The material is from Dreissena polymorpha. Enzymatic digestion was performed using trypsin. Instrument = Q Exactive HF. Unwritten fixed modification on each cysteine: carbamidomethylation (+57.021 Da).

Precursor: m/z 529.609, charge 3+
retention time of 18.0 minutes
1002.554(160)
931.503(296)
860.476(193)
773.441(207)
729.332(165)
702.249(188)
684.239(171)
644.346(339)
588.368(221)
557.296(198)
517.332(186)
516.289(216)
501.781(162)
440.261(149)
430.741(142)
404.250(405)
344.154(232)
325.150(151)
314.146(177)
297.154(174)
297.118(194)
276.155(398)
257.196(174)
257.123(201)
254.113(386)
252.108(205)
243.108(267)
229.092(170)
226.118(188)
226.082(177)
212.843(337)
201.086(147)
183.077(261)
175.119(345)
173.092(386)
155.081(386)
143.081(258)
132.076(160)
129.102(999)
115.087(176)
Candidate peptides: {"EAAANQAASNAAIKKE": "99%"}
Mods: none; Elemental formula: C65H111N21O25; Share of listed intensity explained: 45%; Bond coverage: 9 of 15; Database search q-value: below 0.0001; From protein: PABC domain-containing protein (DPMN_187705, A0A9D4DR43); Protein positions: 121-136; Residues whose order the peaks leave open: E1-A2, A3-Q6, N10-A11, K15-E16
Peak assignments: a2+ (173.09) | b2-H2O+ (183.08) | b2+ (201.09) | b3-H2O+ (254.11) | internal AAN (257.12) | y2+ (276.16) | internal ANQ (314.15) | b4-H2O+ (325.15) | internal AASN (344.15) | y3+ (404.25) | y8++ (430.74) | y10++ (501.78) | y4+ (517.33) | y11-NH3++ (557.30) | y5+ (588.37) | y7+ (773.44) | y8+ (860.48) | y9+ (931.50) | y10+ (1002.55)